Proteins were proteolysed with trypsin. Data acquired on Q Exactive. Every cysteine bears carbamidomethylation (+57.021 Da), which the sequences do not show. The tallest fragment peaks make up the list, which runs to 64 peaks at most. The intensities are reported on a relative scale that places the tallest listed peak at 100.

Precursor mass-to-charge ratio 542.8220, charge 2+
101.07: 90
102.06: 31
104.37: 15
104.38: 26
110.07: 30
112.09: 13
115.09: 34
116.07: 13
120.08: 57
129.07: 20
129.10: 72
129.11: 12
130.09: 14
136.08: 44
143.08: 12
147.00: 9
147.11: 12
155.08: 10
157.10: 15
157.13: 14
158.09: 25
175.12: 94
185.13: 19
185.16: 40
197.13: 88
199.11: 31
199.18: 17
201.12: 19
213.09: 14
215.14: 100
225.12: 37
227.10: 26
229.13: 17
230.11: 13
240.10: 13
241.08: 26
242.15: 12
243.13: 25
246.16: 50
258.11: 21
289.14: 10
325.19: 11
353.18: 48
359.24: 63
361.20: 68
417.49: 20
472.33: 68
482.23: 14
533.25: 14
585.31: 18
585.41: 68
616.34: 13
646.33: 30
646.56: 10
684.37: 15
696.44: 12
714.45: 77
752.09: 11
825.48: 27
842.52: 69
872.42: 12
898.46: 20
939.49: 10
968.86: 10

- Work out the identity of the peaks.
  175.12 y1+; 246.16 y2+; 359.24 y3+; 472.33 y4+; 585.41 y5+; 714.45 y6+; 842.52 y7+; 243.13 b2+; 158.09 y1-NH3+; 229.13 y2-NH3+; 696.44 y6-H2O+; 825.48 y7-NH3+; 225.12 b2-H2O+; 353.18 b3-H2O+; 482.23 b4-H2O+; 102.06 a1+; 215.14 a2+; 157.13 LA-CO internal; 185.13 LA internal; 230.11 QE-CO internal; 240.10 QE-H2O internal; 242.15 LQ internal; 258.11 QE internal; 101.07 immonium Q; 112.09 immonium R-NH3

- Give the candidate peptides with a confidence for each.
  ELQELLLAR 0.99

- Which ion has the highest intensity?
  m/z 215.14 = a2+; the first 2 residues (EL), charge 1+, minus CO.

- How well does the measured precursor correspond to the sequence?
  Calculation gives m/z 542.8217, hence an error of +0.6 ppm.

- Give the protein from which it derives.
  Lytic murein transglycosylase (L490_3399, A0ABR4RFE2), residues 356 to 364.